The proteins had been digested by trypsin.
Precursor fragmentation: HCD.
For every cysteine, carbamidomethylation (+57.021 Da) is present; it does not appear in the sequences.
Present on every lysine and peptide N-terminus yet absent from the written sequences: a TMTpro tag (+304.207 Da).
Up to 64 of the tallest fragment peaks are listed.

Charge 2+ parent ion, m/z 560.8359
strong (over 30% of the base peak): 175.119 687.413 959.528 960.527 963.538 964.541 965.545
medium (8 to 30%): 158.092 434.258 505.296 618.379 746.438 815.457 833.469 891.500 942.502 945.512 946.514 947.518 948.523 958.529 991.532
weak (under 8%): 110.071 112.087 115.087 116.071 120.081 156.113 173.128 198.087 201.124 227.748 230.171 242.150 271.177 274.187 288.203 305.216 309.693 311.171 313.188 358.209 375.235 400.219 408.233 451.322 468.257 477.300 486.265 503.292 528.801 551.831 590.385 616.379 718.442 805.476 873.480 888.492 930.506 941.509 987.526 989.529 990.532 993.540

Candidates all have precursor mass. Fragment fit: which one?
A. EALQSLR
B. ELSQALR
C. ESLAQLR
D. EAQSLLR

A (EALQSLR). Matching the b and y ions to the spectrum gives 11 for A, 5 for B, 5 for C and 7 for D.

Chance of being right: 99%
Labelled peaks:
* 112.087 = immonium R-NH3
* 158.092 = y1-NH3
* 175.119 = y1
* 271.177 = y2-NH3
* 288.203 = y2
* 305.216 = whole tag
* 313.188 = int. ALQ
* 358.209 = y3-NH3
* 375.235 = y3
* 400.219 = int. ALQS
* 434.258 = b1
* 477.300 = a2
* 486.265 = y4-NH3
* 503.292 = y4
* 505.296 = b2
* 551.831 = p-H2O^2
* 590.385 = a3
* 616.379 = y5
* 618.379 = b3
* 687.413 = y6
* 718.442 = a4
* 746.438 = b4
* 805.476 = a5
* 815.457 = b5-H2O
* 833.469 = b5